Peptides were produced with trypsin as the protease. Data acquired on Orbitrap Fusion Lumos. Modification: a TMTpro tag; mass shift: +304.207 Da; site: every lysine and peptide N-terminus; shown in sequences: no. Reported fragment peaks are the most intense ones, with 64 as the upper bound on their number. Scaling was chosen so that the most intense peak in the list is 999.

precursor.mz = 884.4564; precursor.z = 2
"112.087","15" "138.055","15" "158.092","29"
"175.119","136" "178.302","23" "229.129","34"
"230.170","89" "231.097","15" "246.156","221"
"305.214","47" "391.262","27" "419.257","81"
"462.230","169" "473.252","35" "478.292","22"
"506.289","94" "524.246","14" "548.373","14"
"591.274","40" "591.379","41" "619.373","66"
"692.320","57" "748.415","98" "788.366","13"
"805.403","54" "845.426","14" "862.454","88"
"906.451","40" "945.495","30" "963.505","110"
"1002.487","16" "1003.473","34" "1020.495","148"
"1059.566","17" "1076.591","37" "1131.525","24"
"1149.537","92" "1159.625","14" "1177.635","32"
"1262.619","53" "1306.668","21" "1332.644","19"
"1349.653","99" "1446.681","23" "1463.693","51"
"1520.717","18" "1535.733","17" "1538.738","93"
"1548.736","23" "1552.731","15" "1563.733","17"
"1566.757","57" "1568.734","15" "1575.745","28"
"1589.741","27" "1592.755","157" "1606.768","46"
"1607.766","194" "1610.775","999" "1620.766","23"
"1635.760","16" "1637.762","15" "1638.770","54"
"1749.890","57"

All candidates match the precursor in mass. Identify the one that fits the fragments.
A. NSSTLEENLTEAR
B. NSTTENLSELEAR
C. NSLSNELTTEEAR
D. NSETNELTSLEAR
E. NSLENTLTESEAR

NSLENTLTESEAR, listed as E.

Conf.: 99%
Peaks accounted for: 246.156 (y2) | 462.230 (y4) | 1020.495 (y9) | 175.119 (y1) | 963.505 (b6) | 1349.653 (y12) | 748.415 (b4) | 506.289 (b2) | 1149.537 (y10) | 862.454 (b5) | 419.257 (b1) | 619.373 (b3) | 692.320 (y6) | 805.403 (y7) | 1262.619 (y11) | 305.214 (tag ion) | 591.379 (a3) | 906.451 (y8) | 591.274 (y5) | 1076.591 (b7) | 1003.473 (y9-NH3) | 229.129 (y2-NH3) | 1177.635 (b8) | 945.495 (b6-H2O) | 158.092 (y1-NH3) | 391.262 (a1) | 1131.525 (y10-H2O) | 478.292 (a2) | 1306.668 (b9) | 1059.566 (b7-NH3) | 1002.487 (y9-H2O) | 112.087 (Imm-R-NH3) | 231.097 (internal-TE) | 845.426 (b5-NH3) | 1159.625 (b8-H2O)